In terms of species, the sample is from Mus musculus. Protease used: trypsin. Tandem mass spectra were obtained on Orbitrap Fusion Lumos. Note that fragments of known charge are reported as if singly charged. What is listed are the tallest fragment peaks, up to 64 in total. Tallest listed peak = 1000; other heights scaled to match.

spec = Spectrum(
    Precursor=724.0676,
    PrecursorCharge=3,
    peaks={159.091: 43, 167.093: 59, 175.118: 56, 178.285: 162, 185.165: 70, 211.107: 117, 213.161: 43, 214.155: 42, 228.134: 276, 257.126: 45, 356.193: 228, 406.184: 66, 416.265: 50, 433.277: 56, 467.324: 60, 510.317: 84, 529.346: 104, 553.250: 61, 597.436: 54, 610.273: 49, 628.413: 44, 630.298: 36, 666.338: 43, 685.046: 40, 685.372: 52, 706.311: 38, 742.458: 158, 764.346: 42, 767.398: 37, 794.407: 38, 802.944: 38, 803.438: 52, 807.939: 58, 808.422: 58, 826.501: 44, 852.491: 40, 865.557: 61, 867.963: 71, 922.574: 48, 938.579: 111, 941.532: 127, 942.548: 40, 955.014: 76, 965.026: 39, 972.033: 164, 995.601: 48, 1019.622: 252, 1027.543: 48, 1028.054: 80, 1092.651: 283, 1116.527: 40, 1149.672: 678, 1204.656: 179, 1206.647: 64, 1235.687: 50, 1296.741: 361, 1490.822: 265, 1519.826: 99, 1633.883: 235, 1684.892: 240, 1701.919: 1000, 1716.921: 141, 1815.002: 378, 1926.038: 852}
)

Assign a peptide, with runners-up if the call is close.
1. VQQLPNH[+57.0215]FGPGPVNVILQR (0.90)

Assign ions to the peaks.
y1 (175.118), VI-CO internal (185.165), b2-NH3 (211.107), VI internal (213.161), b2 (228.134), QQ internal (257.126), b3 (356.193), PNH[+57.0215] internal (406.184), y3 (416.265), y4 (529.346), PNH[+57.0215]F internal (553.250), PNH[+57.0215]FG internal (610.273), y5 (628.413), y6 (742.458), y14 2+ (802.944), y14 2+ M+1 (803.438), y8 (938.579), y17 2+ (972.033), y9 (995.601), y18-NH3 2+ (1027.543), y18-NH3 2+ M+1 (1028.054), y10 (1092.651), y11 (1149.672), y12 (1296.741), y13 (1490.822), y15-NH3 (1684.892), y15 (1701.919), y16 (1815.002), y17-NH3 (1926.038)